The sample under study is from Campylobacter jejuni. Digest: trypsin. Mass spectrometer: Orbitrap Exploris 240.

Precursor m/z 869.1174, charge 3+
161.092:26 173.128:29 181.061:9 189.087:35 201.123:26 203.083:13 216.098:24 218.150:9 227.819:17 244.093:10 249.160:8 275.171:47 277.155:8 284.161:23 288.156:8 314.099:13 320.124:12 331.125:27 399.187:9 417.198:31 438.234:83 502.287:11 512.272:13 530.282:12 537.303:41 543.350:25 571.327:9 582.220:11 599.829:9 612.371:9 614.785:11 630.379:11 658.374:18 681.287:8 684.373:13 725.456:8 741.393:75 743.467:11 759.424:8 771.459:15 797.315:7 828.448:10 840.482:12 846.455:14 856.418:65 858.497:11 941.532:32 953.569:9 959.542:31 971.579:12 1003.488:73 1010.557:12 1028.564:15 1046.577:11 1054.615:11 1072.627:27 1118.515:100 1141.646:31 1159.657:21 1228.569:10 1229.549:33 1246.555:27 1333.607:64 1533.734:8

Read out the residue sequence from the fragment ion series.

Precursor at m/z 869.1174 and 3+, hence neutral mass 2604.330 Da.

The y ions, taken from the C-terminus, build up from water plus a proton (19.018):
y2 218.150: +199.132 = a gap that fits A + K (order open)
y3 275.171: +57.021 = G
y4 438.234: +163.063 = Y
y5 537.303: +99.069 = V
y6 684.373: +147.070 = F
y7 741.393: +57.020 = G
y8 856.418: +115.025 = D
y9 1003.488: +147.070 = F
y10 1118.515: +115.027 = D
y12 1333.607: +215.092 = a gap that fits N + T, or Q + S (order open)
y14 1533.734: +200.127 = a gap that fits L/I + S, or T + V (order open)
Between the last y ion and the whole peptide (MH+): 1071.60 = a stretch that the mass alone does not identify

We read the b series from the N-terminus, starting from a proton (1.007):
b2 189.087: +188.080 = a gap that fits G + M, or S + T (order open)
b4 417.198: +228.111 = a gap that fits D + L/I, or E + V, or M + P (order open)
b5 530.282: +113.084 = L/I
b6 658.374: +128.092 = K
b7 759.424: +101.050 = T
b8 846.455: +87.031 = S
b9 959.542: +113.087 = L/I
b10 1072.627: +113.085 = L/I
b11 1159.657: +87.030 = S

From b 1159.657, y 1333.607 and the neutral mass: 113.08 = L/I

Together the steps give {188.080}{228.111}LKTSLLSL{215.092}DFDGFVYG{199.132}, with each open stretch written as its mass. L = Leu or Ile.

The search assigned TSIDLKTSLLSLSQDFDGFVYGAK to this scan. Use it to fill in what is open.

The gap of 188.080 is TS, calculated 188.080.
The gap of 228.111 is ID, calculated 228.111.
The gap of 215.092 is SQ, calculated 215.091.
The gap of 199.132 is AK, calculated 199.132.
The peptide's calculated mass is 2604.332 Da.

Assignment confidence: 0.99
Fragment assignments: 161.092 a2, 189.087 b2, 201.123 y2-17, 216.098 int(SQ), 218.150 y2, 244.093 int(QD), 275.171 y3, 284.161 b3-18, 288.156 int(SLS), 320.124 int(FDG), 331.125 int(SQD), 399.187 b4-18, 417.198 b4, 438.234 y4, 502.287 a5, 512.272 b5-18, 530.282 b5, 537.303 y5, 571.327 b11-18^2+, 614.785 y11-18^2+, 630.379 a6, 658.374 b6, 684.373 y6, 741.393 y7, 759.424 b7, 828.448 b8-18, 846.455 b8, 856.418 y8, 941.532 b9-18, 959.542 b9, 1003.488 y9, 1054.615 b10-18, 1072.627 b10, 1118.515 y10, 1141.646 b11-18, 1159.657 b11, 1228.569 y11-18, 1229.549 y11-17, 1333.607 y12, 1533.734 y14